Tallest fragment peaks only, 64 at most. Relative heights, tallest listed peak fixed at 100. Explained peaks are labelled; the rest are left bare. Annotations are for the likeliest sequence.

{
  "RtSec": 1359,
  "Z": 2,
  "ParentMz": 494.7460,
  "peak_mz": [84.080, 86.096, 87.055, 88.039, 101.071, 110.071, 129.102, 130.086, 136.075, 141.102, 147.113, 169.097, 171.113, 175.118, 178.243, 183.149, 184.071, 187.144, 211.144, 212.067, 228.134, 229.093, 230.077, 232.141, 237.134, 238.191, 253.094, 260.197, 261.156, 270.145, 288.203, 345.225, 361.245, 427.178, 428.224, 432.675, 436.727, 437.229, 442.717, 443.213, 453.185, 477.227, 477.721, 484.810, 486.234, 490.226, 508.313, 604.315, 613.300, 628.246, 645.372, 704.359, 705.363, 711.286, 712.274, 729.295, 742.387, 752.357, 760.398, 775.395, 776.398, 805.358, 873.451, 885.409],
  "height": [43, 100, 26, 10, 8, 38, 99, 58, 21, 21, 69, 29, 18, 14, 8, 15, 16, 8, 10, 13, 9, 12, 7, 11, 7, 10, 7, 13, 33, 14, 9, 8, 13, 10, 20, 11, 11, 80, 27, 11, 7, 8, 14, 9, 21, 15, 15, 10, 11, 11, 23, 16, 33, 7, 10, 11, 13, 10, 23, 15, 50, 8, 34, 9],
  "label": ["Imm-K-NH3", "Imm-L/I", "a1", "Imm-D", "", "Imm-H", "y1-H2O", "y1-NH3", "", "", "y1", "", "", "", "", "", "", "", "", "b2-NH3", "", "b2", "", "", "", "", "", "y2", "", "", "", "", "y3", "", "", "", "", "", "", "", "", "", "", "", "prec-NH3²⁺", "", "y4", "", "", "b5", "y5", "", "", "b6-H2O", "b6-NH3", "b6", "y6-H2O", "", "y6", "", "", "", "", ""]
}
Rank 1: NNDHFTLK
Estimated probability: 99%
Modified residues: none
Chemical formula: C43H65N13O14
Share of listed intensity explained: 47%
Cleavages seen: 6 of 7
Stretches of unproven order: none

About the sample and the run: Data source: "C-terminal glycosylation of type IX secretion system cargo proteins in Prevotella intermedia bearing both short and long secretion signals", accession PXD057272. Biological source: Prevotella intermedia ATCC 25611 = DSM 20706. Sample conditions: strain: ATCC 25611; medium: brain-heart infusion and tryptic soy broth with hemin, vitamin K and cysteine; time: 24 h growth. The digesting enzyme was trypsin. Note that the instrument was Orbitrap Fusion Lumos.